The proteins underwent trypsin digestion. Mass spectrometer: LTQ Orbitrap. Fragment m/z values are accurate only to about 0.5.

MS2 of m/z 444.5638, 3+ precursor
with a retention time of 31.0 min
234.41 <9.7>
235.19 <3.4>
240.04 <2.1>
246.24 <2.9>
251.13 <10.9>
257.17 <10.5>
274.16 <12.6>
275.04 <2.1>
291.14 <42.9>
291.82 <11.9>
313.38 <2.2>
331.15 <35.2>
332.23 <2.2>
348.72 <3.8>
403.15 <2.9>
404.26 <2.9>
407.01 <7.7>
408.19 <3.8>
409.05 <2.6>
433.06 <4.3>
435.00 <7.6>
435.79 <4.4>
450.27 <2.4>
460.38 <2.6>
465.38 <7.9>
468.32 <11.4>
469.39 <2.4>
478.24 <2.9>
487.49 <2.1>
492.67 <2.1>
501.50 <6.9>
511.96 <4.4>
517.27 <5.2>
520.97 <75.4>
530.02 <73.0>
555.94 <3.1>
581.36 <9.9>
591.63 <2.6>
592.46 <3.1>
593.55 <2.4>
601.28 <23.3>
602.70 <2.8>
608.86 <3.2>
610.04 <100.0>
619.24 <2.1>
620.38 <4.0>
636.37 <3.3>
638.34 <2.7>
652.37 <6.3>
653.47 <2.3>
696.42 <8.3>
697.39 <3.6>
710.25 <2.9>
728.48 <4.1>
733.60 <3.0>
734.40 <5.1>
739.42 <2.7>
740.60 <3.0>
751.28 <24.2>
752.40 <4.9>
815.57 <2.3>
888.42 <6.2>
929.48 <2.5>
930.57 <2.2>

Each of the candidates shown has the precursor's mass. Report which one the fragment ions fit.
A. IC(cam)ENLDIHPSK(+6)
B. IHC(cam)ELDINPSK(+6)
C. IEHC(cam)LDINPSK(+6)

Result: A, IC(cam)ENLDIHPSK(+6).

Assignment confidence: strong, 95%
Fragment matches:
- 240.04: y2+
- 815.57: y7+
- 929.48: y8+
- 465.38: y8++
- 530.02: y9++
- 610.04: y10++
- 274.16: b2+
- 403.15: b3+
- 517.27: b4+
- 520.97: y9-H2O++
- 581.36: b10-H2O++
- 601.28: y10-NH3++ or y10-H2O++